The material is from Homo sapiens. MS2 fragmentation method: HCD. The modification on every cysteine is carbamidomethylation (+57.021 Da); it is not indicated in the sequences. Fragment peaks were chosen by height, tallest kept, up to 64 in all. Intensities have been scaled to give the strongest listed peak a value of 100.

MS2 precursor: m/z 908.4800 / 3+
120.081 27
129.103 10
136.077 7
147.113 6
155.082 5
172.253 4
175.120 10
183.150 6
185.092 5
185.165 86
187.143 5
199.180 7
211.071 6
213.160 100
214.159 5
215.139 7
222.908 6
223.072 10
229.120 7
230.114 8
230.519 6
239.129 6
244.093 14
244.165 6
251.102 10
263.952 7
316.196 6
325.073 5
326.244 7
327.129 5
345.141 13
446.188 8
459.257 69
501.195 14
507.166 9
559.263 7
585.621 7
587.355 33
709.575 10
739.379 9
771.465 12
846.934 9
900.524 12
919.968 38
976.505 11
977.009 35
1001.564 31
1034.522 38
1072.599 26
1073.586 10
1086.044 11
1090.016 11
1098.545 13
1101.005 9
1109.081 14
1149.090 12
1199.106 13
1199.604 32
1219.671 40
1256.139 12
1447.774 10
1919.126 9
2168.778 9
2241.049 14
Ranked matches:
1. VILTTQDIFEDDIFATEAIKPSQK at M+1 (65%)
2. VILTTQ(+0.98)DIFEDDIFATEAIKPSQK (25%)
A deamidated peptide is hard to tell from a heavier isotope of the unmodified one.
Annotated peaks, assuming the first:
120.081 27 imm(F)
129.103 10 y1-H2O
136.077 7 n/a
147.113 6 y1
155.082 5 n/a
172.253 4 n/a
175.120 10 n/a
183.150 6 n/a
185.092 5 int PS
185.165 86 a2
187.143 5 int LT-CO
199.180 7 n/a
211.071 6 n/a
213.160 100 b2
214.159 5 n/a
215.139 7 int LT
222.908 6 n/a
223.072 10 n/a
229.120 7 int DI
230.114 8 int TQ
230.519 6 n/a
239.129 6 n/a
244.093 14 int QD
244.165 6 n/a
251.102 10 n/a
263.952 7 n/a
316.196 6 n/a
325.073 5 n/a
326.244 7 b3
327.129 5 int TQD-H2O
345.141 13 int TQD
446.188 8 int TTQD
459.257 69 y4
501.195 14 n/a
507.166 9 n/a
559.263 7 n/a
585.621 7 n/a
587.355 33 y5
709.575 10 n/a
739.379 9 n/a
771.465 12 y7
846.934 9 n/a
900.524 12 y8
919.968 38 y16++
976.505 11 y17++
977.009 35 y17++ M+1
1001.564 31 y9
1034.522 38 n/a
1072.599 26 y10
1073.586 10 n/a
1086.044 11 n/a
1090.016 11 n/a
1098.545 13 n/a
1101.005 9 n/a
1109.081 14 n/a
1149.090 12 n/a
1199.106 13 y21++
1199.604 32 y21++ M+1
1219.671 40 y11
1256.139 12 n/a
1447.774 10 y13
1919.126 9 n/a
2168.778 9 n/a
2241.049 14 n/a